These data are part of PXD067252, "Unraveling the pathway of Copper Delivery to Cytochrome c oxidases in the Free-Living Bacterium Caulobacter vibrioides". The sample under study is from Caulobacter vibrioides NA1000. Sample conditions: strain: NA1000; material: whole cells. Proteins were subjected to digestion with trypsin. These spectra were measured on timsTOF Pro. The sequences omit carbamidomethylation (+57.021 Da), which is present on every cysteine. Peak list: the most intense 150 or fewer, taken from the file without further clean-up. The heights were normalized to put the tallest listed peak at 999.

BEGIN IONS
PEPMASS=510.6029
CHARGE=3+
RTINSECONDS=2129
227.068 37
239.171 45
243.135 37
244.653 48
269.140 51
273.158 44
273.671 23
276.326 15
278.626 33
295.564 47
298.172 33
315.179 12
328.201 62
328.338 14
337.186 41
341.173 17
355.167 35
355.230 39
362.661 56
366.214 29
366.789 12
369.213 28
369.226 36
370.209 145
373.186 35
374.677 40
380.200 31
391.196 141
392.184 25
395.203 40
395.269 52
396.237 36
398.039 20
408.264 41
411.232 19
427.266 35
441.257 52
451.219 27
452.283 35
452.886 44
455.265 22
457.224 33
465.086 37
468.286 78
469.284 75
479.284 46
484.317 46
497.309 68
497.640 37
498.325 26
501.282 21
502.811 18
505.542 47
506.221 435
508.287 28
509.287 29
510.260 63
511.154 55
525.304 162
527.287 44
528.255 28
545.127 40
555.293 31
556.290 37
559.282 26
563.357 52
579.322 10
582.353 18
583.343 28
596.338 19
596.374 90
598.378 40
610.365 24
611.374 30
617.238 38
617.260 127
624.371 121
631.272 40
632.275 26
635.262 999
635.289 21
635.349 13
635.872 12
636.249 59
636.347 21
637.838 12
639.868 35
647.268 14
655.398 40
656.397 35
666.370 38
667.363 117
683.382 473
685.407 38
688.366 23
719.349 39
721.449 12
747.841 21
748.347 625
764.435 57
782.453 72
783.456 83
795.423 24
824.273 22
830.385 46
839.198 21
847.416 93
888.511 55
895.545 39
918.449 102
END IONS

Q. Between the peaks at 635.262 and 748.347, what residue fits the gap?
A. The match is leucine or isoleucine (L/I): gap 113.085, residue mass 113.084.

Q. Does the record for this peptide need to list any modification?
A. No, none.

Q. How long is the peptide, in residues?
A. 13 residues in total.

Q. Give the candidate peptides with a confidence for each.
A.
#1 WKPSLAVIEDESR [very strong]

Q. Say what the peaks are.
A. y3 391.196 | y4 506.221 | y5 635.262 | y6 748.347 | y6²⁺ 374.677 | y7 847.416 | y8 918.449 | b2 315.179 | b6 683.382 | b7 782.453 | b8 895.545 | y3-H2O 373.186 | y5-H2O 617.260 | y7-NH3 830.385 | y8-NH3²⁺ 451.219 | b3-NH3 395.203 | b6-NH3 666.370 | b7-H2O 764.435 | IE internal 243.135 | PSLA internal 369.213

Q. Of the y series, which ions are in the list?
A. y3, y4, y5, y6, y7 and y8.

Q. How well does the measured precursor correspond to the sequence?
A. The m/z calculates to 510.6035, so the error is -1.1 ppm.

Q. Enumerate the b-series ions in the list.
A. b2, b6, b7 and b8.

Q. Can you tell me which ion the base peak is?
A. The peak at m/z 635.262 is assigned to y5, which represents the last 5 residues (EDESR), charge 1+.